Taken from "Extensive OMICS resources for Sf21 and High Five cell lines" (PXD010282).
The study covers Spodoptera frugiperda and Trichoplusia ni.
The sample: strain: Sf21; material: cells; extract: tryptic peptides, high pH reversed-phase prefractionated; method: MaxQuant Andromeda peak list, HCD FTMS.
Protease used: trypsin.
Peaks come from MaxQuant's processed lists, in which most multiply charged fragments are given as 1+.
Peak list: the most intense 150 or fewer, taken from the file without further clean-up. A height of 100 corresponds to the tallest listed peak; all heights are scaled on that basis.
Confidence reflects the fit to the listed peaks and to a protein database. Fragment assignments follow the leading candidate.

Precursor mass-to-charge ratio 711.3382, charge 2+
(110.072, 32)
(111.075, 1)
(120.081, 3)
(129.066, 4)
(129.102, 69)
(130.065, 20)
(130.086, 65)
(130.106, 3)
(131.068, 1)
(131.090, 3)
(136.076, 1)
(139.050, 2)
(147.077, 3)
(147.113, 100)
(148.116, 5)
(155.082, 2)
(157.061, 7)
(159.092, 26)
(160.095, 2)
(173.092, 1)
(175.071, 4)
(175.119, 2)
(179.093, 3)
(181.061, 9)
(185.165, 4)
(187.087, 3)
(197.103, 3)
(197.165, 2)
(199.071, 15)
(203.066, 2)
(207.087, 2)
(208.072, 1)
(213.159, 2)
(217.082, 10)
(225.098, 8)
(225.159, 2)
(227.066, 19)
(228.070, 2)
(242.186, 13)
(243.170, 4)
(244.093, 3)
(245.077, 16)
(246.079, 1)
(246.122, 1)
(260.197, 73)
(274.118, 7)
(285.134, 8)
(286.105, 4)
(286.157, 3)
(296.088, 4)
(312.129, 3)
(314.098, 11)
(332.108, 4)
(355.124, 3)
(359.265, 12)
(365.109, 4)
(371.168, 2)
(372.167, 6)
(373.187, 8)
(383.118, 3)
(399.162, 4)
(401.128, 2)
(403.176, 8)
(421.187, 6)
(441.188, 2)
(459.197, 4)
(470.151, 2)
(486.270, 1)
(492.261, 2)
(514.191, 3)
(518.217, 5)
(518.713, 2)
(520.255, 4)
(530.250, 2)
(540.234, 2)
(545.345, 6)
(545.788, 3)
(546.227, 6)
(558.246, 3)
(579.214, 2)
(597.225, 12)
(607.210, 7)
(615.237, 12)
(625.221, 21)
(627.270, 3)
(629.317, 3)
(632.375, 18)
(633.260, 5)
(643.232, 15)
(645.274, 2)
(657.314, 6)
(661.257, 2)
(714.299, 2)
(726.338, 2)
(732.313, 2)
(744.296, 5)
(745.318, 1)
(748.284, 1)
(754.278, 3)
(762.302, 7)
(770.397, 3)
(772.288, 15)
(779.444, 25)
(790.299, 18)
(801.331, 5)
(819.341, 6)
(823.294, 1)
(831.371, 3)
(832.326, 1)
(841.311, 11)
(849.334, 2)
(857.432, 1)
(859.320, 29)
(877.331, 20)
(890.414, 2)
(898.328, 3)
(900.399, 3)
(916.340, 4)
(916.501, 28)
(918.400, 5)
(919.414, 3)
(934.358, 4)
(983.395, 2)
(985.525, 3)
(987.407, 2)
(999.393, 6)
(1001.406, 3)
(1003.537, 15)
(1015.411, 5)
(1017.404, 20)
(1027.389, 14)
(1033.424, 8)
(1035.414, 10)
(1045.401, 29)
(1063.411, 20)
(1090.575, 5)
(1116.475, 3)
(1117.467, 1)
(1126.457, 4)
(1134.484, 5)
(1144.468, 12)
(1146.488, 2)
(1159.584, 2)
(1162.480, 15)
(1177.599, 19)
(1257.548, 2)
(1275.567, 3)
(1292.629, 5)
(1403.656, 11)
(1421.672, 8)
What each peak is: [(147.113, "y1 +K"), (260.197, "y2 +L"), (359.265, "y3 +V"), (545.345, "y4 +W"), (632.375, "y5 +S"), (779.444, "y6 +F"), (916.501, "y7 +H"), (1003.537, "y8 +S"), (1090.575, "y9 +S"), (545.788, "y9 2+"), (1177.599, "y10 +S"), (1292.629, "y11 +D"), (245.077, "b2 +ED"), (332.108, "b3 +S"), (643.232, "b6 +SSH"), (790.299, "b7 +F"), (877.331, "b8 +S"), (1063.411, "b9 +W"), (1162.480, "b10 +V"), (1275.567, "b11 +L"), (129.102, "y1-H2O"), (130.086, "y1-NH3"), (242.186, "y2-H2O"), (243.170, "y2-NH3"), (985.525, "y8-H2O"), (1159.584, "y10-H2O"), (227.066, "b2-H2O"), (314.098, "b3-H2O"), (401.128, "b4-H2O"), (625.221, "b6-H2O"), (772.288, "b7-H2O"), (859.320, "b8-H2O"), (1045.401, "b9-H2O"), (1144.468, "b10-H2O"), (1257.548, "b11-H2O"), (217.082, "a2"), (615.237, "a6"), (762.302, "a7"), (849.334, "a8"), (1035.414, "a9"), (1134.484, "a10"), (1421.672, "p"), (147.077, "SS-CO internal"), (157.061, "SS-H2O internal"), (175.071, "SS internal"), (185.165, "VL-CO internal"), (197.103, "SH-CO internal"), (203.066, "DS internal"), (207.087, "SH-H2O internal"), (213.159, "VL internal"), (225.098, "SH internal"), (246.122, "SW-CO internal"), (274.118, "SW internal"), (285.134, "HF internal"), (286.157, "WV internal"), (312.129, "SSH internal"), (372.167, "SHF internal"), (373.187, "SWV internal"), (399.162, "SSSH internal"), (403.176, "FSW-H2O internal"), (421.187, "FSW internal"), (459.197, "SSHF internal"), (486.270, "SWVL internal"), (520.255, "FSWV internal"), (558.246, "HFSW internal"), (110.072, "Imm-H"), (120.081, "Imm-F"), (159.092, "Imm-W"), (111.075, "Imm-H M+1"), (130.106, "y1-H2O M+1"), (131.090, "y1-NH3 M+1"), (148.116, "y1 M+1"), (160.095, "Imm-W M+1"), (228.070, "b2-H2O M+1"), (246.079, "b2 M+1")]
Likeliest peptide: EDSSSHFSWVLK [confident, 99%]
Modifications: none
Formula: C64H92N16O21
Precursor mass error: -0.3 ppm
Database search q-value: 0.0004
Organism: Spodoptera frugiperda
Precursor neutral mass: 1420.662 Da
Order not fixed by the main ion series: none